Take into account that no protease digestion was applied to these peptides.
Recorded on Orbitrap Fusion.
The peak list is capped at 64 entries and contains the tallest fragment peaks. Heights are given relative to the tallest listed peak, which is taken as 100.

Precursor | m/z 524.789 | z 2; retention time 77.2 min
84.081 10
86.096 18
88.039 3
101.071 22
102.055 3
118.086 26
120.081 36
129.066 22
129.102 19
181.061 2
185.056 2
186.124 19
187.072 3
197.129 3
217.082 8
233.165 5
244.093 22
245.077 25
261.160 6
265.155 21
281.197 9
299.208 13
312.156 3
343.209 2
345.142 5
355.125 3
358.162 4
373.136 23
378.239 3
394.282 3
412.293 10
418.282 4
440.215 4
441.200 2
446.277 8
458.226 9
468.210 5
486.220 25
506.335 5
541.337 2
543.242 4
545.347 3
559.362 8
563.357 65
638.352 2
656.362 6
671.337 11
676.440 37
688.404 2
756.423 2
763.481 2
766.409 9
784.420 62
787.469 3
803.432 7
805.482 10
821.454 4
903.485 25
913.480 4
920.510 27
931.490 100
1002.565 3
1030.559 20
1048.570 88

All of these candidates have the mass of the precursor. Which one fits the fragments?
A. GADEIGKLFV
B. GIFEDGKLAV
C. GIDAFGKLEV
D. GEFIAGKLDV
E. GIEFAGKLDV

Best fit: A
For the b and y ions, the match counts are 16 for A, 2 for B, 2 for C, 3 for D and 2 for E.

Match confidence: firm
Fragment ions: 84.081 [Imm-K-NH3], 86.096 [Imm-L/I], 88.039 [Imm-D], 101.071 [a2], 102.055 [Imm-E], 118.086 [y1], 120.081 [Imm-F], 129.066 [b2], 186.124 [int GK], 187.072 [int AD], 217.082 [int DE-CO], 233.165 [int LF-CO], 244.093 [b3], 245.077 [int DE], 261.160 [int LF], 265.155 [y2], 299.208 [int IGK], 345.142 [a4], 355.125 [b4-H2O], 358.162 [int DEI], 373.136 [b4], 378.239 [y3], 412.293 [int IGKL], 446.277 [int GKLF], 458.226 [a5], 468.210 [b5-H2O], 486.220 [b5], 506.335 [y4], 543.242 [b6], 563.357 [y5], 671.337 [b7], 676.440 [y6], 756.423 [a8], 766.409 [b8-H2O], 784.420 [b8], 787.469 [y7-H2O], 805.482 [y7], 903.485 [y8-NH3], 913.480 [b9-H2O], 920.510 [y8], 931.490 [b9], 1048.570 [prec]